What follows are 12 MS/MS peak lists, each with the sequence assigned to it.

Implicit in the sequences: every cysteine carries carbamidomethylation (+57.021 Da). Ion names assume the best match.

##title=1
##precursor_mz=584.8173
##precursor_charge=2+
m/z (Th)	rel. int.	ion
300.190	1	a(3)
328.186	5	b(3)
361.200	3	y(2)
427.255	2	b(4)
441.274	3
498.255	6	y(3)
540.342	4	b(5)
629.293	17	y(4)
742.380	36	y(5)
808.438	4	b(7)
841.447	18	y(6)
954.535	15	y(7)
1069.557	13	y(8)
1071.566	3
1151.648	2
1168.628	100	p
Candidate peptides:
1. VDLVLMHWR | 0.99

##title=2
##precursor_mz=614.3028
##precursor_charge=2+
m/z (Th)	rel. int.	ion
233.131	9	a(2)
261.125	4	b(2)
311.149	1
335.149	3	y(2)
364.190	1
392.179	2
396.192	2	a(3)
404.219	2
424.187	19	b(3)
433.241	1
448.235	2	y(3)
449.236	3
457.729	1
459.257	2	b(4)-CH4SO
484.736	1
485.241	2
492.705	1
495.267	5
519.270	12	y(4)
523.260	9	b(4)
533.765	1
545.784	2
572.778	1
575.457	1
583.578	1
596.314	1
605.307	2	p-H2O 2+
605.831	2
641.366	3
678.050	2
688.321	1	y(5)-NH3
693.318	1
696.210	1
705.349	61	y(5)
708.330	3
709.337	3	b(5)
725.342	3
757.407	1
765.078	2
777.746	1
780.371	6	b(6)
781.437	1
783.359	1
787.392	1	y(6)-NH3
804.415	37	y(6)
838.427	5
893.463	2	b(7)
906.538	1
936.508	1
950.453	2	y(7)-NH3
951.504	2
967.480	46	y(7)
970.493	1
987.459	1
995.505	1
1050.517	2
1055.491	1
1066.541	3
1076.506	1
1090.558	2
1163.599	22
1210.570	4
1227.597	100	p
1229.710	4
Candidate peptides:
1. M(+15.99)LYVWALCR | 0.99

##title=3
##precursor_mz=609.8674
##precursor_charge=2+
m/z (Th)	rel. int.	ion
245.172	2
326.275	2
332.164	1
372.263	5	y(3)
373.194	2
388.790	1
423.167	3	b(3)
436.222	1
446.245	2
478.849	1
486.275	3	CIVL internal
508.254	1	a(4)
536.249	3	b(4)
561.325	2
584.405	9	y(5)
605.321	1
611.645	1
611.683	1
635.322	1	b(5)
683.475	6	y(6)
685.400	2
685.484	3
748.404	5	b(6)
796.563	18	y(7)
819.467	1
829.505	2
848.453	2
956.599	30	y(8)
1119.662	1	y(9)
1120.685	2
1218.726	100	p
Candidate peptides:
1. VYCIVLVKPK | 0.99

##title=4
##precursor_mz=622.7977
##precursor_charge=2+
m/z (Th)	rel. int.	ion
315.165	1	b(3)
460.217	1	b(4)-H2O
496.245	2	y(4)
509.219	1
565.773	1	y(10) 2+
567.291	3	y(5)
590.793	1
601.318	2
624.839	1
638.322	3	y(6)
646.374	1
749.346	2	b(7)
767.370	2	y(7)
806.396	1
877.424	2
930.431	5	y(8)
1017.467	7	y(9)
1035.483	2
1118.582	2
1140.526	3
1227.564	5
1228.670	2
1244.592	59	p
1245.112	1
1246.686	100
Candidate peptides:
1. NLSYEAAPDHK | 0.90

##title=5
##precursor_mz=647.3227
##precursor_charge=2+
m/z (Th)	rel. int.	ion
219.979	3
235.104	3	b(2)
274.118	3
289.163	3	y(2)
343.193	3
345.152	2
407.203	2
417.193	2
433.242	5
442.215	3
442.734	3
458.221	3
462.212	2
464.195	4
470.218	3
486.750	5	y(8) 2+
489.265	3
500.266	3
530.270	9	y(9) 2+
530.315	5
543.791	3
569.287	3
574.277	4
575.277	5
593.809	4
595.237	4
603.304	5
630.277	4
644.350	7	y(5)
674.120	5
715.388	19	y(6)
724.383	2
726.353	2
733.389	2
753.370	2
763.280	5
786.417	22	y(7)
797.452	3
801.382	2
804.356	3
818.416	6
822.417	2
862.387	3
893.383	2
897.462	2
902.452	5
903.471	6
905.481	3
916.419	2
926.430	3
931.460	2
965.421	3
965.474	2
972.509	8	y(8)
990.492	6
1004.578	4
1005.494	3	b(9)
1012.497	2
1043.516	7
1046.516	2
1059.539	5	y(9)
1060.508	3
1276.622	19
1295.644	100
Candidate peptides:
1. YASWAANQINR | 0.99

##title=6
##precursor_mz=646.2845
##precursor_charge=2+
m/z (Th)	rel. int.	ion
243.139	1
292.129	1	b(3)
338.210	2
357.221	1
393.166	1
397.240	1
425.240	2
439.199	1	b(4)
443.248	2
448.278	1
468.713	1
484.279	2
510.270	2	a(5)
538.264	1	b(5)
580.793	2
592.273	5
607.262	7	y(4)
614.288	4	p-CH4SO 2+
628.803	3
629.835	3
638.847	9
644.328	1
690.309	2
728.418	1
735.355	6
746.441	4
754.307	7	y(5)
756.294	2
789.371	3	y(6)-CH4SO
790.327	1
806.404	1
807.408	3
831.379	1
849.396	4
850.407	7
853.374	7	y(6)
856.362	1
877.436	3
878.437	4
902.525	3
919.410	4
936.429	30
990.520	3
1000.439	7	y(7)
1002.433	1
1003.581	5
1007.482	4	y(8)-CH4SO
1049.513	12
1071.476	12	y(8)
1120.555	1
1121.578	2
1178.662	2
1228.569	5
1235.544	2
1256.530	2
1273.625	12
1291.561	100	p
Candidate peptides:
1. GYAFVM(+15.99)YCHK | 0.90

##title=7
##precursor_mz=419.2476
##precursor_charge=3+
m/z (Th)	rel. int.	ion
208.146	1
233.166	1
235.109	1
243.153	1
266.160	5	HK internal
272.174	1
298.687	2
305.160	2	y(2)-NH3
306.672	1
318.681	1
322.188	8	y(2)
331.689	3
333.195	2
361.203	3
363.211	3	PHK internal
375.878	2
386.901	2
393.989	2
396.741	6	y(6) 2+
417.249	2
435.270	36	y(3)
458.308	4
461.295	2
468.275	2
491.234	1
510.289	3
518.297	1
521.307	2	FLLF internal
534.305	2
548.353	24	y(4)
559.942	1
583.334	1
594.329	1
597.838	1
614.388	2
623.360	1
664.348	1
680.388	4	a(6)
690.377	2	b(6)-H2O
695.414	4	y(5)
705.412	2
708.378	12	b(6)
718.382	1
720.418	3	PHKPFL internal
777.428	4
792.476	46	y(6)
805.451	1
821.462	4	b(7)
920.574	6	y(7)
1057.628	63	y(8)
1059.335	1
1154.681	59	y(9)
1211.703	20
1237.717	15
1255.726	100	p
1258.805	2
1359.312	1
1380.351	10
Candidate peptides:
1. TPHKPFLLFR | 0.99

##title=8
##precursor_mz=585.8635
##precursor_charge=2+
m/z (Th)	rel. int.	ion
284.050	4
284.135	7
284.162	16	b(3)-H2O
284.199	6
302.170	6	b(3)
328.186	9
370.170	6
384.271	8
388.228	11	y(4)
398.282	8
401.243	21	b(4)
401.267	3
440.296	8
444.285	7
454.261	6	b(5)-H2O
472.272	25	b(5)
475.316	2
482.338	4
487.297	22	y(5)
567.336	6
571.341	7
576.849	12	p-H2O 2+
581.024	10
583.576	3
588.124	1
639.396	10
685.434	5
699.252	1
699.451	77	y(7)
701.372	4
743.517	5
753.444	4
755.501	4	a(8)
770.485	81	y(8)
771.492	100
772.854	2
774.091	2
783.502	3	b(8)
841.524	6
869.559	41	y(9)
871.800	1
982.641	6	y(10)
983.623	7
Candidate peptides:
1. STLVAIVVGVGR | 0.99

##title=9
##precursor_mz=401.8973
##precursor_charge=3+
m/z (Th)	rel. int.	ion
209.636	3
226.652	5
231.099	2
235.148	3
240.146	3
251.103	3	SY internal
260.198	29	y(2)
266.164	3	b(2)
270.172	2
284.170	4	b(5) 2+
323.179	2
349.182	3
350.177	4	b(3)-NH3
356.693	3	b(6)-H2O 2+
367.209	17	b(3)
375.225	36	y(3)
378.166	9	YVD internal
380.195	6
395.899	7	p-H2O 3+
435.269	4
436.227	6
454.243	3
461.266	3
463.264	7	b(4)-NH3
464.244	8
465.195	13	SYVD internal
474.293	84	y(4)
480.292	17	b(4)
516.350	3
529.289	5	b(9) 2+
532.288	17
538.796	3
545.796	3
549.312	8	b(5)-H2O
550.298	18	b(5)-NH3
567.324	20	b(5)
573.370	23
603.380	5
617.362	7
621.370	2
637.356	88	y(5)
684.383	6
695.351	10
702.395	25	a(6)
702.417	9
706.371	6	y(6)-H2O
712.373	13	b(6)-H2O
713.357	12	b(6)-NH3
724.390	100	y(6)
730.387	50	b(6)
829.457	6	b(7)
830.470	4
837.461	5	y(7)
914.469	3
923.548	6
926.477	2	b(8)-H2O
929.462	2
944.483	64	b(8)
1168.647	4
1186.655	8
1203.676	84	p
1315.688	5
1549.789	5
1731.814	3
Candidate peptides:
1. KHTLSYVDIK | 0.99

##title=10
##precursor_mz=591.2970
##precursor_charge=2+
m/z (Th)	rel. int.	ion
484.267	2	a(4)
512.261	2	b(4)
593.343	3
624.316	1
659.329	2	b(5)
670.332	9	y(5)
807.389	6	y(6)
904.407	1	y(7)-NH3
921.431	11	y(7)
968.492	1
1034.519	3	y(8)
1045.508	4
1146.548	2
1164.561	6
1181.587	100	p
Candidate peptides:
1. FLNHFANYR | 0.99

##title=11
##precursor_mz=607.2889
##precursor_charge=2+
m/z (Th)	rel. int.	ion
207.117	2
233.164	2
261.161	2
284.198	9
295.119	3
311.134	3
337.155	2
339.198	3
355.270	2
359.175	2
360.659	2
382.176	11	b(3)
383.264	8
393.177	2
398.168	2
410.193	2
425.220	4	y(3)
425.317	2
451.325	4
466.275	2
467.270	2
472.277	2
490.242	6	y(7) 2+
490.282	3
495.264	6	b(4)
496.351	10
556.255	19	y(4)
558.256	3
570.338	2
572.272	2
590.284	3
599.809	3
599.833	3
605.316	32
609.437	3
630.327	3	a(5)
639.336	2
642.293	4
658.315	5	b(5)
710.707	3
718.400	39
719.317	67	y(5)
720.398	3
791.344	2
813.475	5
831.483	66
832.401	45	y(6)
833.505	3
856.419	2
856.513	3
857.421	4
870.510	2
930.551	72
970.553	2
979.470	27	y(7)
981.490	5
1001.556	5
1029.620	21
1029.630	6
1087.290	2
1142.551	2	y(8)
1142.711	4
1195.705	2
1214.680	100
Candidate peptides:
1. AYFLYMYSR | 0.99

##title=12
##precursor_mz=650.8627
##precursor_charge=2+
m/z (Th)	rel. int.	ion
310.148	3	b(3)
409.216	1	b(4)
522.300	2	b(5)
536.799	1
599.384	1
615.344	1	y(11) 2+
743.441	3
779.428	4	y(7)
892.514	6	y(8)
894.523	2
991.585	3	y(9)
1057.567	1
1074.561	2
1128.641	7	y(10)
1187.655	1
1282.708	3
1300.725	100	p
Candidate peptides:
1. ATHVIMSSLITK | 0.90

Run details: Species sampled: Mus musculus. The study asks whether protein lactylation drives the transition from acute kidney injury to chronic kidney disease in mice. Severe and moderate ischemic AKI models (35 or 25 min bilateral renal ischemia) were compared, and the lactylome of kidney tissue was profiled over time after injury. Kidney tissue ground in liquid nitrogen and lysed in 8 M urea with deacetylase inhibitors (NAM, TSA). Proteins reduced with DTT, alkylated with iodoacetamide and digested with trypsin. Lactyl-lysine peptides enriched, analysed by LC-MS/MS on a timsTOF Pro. The proteins underwent trypsin digestion. Run on timsTOF Pro. Where isotope peaks gave a fragment's charge, it was converted to its singly charged m/z.